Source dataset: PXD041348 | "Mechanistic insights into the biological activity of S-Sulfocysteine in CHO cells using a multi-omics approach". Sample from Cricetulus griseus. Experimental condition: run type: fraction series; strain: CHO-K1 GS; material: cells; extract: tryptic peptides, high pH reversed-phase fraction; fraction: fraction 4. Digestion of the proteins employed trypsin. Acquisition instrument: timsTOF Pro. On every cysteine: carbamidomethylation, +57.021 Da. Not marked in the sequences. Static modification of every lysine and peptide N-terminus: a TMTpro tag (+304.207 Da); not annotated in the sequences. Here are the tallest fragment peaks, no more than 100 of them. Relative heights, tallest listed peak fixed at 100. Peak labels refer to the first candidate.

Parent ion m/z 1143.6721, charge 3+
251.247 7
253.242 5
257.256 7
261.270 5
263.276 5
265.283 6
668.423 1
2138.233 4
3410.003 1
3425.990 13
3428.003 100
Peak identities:
ion	m/z
b(7)(2+)	668.42
b(15)	2138.23
parent	3428.00
Suggested sequence: VETGVLKPGMVVTFAPVNVTTEVK isolated at M+1
Conf.: tentative, 45%
Next best: something else, tentative, 55%
Precursor neutral mass: 3427.994 Da (M+1 peak)